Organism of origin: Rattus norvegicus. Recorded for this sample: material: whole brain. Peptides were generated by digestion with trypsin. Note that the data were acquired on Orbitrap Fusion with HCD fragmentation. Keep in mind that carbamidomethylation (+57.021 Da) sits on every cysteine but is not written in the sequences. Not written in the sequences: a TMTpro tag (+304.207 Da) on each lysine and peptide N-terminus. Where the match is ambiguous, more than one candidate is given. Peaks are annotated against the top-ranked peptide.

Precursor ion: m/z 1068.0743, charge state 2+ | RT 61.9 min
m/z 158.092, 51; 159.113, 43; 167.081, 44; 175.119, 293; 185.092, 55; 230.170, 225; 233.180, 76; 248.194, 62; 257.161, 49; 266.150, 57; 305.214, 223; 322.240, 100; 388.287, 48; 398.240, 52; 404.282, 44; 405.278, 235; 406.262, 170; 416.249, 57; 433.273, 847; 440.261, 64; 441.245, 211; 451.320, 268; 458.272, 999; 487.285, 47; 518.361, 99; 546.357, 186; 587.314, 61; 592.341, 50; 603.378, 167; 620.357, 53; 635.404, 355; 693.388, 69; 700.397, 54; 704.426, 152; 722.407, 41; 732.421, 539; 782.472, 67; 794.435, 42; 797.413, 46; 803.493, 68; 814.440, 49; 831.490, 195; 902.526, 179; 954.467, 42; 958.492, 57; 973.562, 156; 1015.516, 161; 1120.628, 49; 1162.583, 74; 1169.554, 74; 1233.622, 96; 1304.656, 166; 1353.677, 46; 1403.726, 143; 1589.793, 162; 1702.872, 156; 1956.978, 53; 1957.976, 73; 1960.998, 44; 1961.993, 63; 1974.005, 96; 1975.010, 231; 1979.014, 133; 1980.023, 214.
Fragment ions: 458.272 = y(4) | 433.273 = b(1) | 732.421 = b(4) | 175.119 = y(1) | 405.278 = a(1) | 305.214 = cleaved tag | 441.245 = y(4)-NH3 | 831.490 = b(5) | 546.357 = b(2) | 902.526 = b(6) | 603.378 = b(3) | 1304.656 = y(13) | 1589.793 = y(16) | 1015.516 = y(10) | 1702.872 = y(17) | 973.562 = b(7) | 704.426 = a(4) | 1403.726 = y(14) | 518.361 = a(2) | 1233.622 = y(12) | 1162.583 = y(11) | 803.493 = a(5) | 440.261 = y(4)-H2O | 587.314 = y(5) | 958.492 = y(9) | 185.092 = internal PS | 700.397 = y(6) | 158.092 = y(1)-NH3 | 814.440 = y(7) | 257.161 = y(2)-NH3 | 1120.628 = b(8) | 797.413 = y(7)-NH3 | 167.081 = internal PS-H2O
Top candidate: QLGEVAAFGGSNIEPSVR
Confidence: 99%
Next best: n/a
Mods: only the fixed ones | Chemical formula: C87[13C]7H152N24[15N]2O30 | Theoretical neutral mass: 2134.1343 Da | Precursor mass error: -0.1 ppm | Matched intensity: 67% | Cleavages seen: 14 of 17 | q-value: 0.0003 | Protein match: Utrophin (Utrn, G3V7L1) | Organism: Rattus norvegicus | Neutral mass: 2134.134 Da | Stretches of unproven order: G10-S11, P15-V17